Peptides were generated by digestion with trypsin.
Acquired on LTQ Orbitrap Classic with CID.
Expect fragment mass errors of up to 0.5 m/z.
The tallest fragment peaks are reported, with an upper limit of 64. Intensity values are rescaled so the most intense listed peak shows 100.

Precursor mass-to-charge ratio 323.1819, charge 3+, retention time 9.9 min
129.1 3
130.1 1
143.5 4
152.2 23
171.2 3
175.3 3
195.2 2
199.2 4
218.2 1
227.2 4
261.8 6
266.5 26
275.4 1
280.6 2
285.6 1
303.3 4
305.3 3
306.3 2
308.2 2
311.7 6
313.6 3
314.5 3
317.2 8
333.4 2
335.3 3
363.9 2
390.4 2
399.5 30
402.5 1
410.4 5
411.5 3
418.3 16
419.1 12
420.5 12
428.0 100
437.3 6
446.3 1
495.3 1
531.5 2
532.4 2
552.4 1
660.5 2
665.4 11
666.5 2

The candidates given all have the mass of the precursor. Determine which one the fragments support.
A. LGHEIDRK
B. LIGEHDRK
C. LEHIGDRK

It's A: LGHEIDRK. For the b and y ions, the match counts are 15 for A, 9 for B and 8 for C.

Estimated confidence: almost certain, 99%
Peak labels:
| m/z | ion |
|---|---|
| 152.2 | y2^2 |
| 171.2 | b2 |
| 266.5 | y4^2 or y6^3 |
| 303.3 | y2 |
| 308.2 | b3 |
| 317.2 | precursor-18^3 |
| 333.4 | b6^2 |
| 399.5 | y6^2 |
| 418.3 | y3 |
| 428.0 | y7^2 |
| 437.3 | b4 |
| 531.5 | y4 |
| 660.5 | y5 |
| 665.4 | b6 |
| 666.5 | b6 13C |